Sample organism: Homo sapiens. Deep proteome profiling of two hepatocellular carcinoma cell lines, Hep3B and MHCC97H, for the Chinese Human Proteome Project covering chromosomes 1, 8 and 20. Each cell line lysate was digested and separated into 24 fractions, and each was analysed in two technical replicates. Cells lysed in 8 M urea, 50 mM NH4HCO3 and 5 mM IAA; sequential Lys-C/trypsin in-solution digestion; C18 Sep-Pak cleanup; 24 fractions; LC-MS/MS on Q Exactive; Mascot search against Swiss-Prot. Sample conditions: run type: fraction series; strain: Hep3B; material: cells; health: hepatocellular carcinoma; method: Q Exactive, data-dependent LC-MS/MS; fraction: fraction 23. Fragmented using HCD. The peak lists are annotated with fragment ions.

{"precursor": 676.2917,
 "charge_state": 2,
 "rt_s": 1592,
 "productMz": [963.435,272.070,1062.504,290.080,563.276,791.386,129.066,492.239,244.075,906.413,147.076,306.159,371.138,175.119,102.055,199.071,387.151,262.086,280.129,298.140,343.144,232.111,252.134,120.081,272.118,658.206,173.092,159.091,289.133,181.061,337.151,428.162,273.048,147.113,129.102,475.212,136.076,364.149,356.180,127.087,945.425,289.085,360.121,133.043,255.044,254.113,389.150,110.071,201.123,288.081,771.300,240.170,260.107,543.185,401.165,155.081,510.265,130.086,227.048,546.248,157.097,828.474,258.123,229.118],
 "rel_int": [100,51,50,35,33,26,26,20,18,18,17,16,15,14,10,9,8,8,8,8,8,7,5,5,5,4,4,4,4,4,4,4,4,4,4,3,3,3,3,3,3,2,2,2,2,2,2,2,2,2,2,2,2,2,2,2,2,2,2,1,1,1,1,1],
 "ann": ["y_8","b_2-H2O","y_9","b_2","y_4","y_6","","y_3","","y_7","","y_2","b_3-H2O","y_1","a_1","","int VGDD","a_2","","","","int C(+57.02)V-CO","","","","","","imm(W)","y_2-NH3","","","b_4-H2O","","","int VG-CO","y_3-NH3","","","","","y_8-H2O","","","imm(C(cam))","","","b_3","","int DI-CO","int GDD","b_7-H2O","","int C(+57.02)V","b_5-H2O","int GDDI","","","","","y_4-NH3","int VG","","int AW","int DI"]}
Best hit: EC(+57.02)VGDDIAWMR
Match confidence: very high, 99%
Modified residues: carbamidomethylation on C2
Theoretical neutral mass: 1350.5697 Da
Precursor error: -0.6 ppm
Explained intensity: 73%
Bonds covered: 8 of 10
Neutral mass: 1350.569 Da
Order not shown by the fragments: E1-C2, D6-I7